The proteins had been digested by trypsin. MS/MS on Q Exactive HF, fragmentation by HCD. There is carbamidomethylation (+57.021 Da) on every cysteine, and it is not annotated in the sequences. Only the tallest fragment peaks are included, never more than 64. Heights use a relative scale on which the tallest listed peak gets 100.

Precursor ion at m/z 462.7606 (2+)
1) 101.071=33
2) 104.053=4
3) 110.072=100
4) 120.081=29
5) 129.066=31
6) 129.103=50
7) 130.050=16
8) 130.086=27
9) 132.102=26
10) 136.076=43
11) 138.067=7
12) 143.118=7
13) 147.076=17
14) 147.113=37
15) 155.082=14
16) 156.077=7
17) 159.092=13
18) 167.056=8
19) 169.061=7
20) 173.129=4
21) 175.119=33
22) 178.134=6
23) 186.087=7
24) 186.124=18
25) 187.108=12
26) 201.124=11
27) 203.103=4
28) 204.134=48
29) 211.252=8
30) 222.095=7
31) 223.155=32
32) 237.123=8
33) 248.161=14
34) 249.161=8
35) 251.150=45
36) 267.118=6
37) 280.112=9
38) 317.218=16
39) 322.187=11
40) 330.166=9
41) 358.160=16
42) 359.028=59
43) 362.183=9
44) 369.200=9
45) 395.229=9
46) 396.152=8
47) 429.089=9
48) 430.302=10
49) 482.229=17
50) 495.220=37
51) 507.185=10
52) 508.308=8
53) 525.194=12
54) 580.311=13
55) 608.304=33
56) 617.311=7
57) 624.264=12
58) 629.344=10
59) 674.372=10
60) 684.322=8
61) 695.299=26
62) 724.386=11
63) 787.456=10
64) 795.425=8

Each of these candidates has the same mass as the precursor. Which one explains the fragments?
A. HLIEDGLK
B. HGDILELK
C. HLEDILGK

C - HLEDILGK. The b and y ions that match come to 6 for A, 2 for B and 9 for C.

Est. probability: 99%
Explained peaks: 110.072: Imm-H; 129.103: y1-H2O; 130.086: y1-NH3; 147.113: y1; 186.124: y2-H2O; 187.108: y2-NH3; 204.134: y2; 223.155: a2; 251.150: b2; 317.218: y3; 358.160: internal LED; 362.183: b3-H2O; 430.302: y4; 495.220: b4; 580.311: a5; 608.304: b5; 674.372: y6; 787.456: y7